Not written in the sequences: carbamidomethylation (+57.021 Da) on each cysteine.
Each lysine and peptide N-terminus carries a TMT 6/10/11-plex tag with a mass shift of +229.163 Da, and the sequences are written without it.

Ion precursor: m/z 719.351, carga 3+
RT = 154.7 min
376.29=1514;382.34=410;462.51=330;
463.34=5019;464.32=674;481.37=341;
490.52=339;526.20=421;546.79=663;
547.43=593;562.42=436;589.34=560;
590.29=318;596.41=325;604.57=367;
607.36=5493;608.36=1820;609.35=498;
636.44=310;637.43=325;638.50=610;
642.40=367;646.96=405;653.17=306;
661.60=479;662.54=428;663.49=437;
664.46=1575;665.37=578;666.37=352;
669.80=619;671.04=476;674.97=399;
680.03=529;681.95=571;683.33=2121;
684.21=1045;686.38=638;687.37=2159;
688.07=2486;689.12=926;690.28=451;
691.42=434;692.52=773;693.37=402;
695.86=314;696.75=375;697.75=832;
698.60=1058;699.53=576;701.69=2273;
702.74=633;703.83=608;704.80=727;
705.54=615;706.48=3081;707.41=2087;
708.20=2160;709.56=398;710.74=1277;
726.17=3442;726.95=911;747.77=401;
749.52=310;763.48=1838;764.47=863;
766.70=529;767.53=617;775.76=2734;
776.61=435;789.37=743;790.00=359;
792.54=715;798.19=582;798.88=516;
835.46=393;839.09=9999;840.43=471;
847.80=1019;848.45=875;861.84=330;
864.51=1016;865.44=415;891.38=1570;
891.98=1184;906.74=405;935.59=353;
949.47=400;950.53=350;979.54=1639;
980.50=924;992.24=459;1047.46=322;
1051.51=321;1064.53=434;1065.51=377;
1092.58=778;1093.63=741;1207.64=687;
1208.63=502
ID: TFGEVTDLDNEVN[Deamidated]GM[Oxidation]LR (90%)
Modified residues: deamidation on N13 and oxidation on M15 | Calculated mass: 2155.0306 Da | Backbone bonds with an ion: 9 of 16 | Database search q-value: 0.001 | Source protein: Laminin subunit gamma-1 (Lamc1, P02468) | Taxon: Mus musculus | Measured neutral mass: 2155.031 Da
Marked peaks: 607.36: y5+, 608.36: y5+ 13C, 664.46: b4+, 665.37: b4+ 13C, 697.75: y12++, 706.48: y6+, 726.17: b11++, 763.48: b5+, 764.47: b5+ 13C, 775.76: b12++, 835.46: y7+, 864.51: b6+, 865.44: b6+ 13C, 949.47: y8+, 979.54: b7+, 980.50: b7+ 13C, 1064.53: y9+, 1092.58: b8+, 1207.64: b9+, 1208.63: b9+ 13C

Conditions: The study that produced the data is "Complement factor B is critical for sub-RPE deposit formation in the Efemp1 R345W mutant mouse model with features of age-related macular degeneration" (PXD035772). Sample origin: Mus musculus. The protease here was trypsin. The fragmentation method was CID, and the measurements were made on Orbitrap Fusion Lumos. Fragment m/z values are accurate only to about 0.5.